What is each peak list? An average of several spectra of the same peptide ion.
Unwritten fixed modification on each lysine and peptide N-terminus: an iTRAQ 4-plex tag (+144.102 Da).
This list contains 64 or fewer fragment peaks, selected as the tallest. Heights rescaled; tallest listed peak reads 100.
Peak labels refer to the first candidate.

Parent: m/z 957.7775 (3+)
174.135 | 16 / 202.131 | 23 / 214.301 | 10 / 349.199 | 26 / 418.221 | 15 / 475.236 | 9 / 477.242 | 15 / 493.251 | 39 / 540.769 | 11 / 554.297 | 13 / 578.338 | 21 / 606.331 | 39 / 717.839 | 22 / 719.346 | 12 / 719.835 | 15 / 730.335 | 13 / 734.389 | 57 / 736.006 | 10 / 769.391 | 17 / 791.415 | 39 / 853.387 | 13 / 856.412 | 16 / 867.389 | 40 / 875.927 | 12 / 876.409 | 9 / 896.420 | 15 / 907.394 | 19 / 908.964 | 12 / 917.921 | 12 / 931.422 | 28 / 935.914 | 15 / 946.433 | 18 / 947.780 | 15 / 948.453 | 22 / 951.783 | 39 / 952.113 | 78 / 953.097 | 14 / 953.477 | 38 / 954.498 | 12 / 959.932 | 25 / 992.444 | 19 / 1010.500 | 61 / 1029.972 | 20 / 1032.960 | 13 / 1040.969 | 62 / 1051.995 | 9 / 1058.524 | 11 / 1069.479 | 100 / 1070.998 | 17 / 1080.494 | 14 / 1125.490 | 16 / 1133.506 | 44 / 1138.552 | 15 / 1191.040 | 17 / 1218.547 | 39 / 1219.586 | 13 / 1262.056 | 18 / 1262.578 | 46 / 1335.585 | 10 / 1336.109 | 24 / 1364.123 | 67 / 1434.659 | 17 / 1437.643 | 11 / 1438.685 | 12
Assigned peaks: 554.297 y(6) | 769.391 y(9) | 856.412 y(10) | 953.477 y(11) | 477.242 y(11)^2 | 1010.500 y(12) | 1138.552 y(13) | 992.444 y(22)^2 | 1040.969 y(23)^2 | 1069.479 y(24)^2 | 1133.506 y(25)^2 | 1218.547 y(27)^2 | 1262.056 y(28)^2 | 1335.585 y(29)^2 | 202.131 b(1) | 349.199 b(2) | 493.251 b(4) | 606.331 b(5) | 734.389 b(6) | 791.415 b(7) | 418.221 b(3)-H2O | 475.236 b(4)-H2O | 174.135 a(1) | 578.338 a(5) | 951.783 prec-H2O^3 | 952.113 prec-NH3^3 | 1262.578 y(28)^2 13C
Call: GFSGLQGPPGS[Phospho]PGSPGEQGPSGASGPAGPR (0.75) / GFSGLQGPPGSPGS[Phospho]PGEQGPSGASGPAGPR (0.15)
From protein: Collagen alpha-1(I) chain (Col1a1, P11087)
Protein positions: 1101-1130
Organism: Mus musculus

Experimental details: Sample organism: Mus musculus. Fragmentation technique: HCD.